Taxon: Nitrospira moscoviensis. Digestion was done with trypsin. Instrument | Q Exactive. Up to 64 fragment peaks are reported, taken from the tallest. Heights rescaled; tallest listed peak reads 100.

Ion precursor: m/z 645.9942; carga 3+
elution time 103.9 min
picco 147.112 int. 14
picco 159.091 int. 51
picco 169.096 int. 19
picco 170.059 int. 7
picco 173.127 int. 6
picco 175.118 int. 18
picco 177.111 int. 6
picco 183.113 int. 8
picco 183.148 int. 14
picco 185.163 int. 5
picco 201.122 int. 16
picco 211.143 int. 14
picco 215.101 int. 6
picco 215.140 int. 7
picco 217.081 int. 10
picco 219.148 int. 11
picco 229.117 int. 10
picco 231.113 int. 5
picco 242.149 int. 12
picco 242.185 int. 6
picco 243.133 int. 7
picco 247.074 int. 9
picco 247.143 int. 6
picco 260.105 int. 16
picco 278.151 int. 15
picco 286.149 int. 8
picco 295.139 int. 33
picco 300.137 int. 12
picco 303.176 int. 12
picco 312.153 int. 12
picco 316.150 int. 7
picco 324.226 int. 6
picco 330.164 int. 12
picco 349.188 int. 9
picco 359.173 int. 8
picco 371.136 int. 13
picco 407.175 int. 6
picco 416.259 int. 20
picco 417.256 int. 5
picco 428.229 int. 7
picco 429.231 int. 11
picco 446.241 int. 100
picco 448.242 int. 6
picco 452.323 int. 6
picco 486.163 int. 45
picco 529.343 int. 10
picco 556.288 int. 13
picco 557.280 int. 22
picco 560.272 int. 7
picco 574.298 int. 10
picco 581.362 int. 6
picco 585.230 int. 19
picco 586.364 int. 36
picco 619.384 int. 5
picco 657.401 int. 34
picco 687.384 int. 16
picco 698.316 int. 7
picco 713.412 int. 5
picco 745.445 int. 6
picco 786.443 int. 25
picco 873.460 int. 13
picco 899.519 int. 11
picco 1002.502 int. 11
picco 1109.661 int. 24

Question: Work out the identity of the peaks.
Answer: y1 = 147.11; y2 = 278.15; y3 = 349.19; y4 = 446.24; y5 = 574.30; y6 = 687.38; y7 = 873.46; y8 = 1002.50; b2 = 201.12; b3 = 330.16; b4 = 429.23; b5 = 560.27; y4-H2O = 428.23; b2-H2O = 183.11; b3-H2O = 312.15; a2 = 173.13; internal PAM = 300.14; internal SEV = 316.15; internal VMQ = 359.17; internal MQF = 407.18; immonium W = 159.09

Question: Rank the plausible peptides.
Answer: LSEVMQFVEWLQPAMK
Certainty: secure, 99%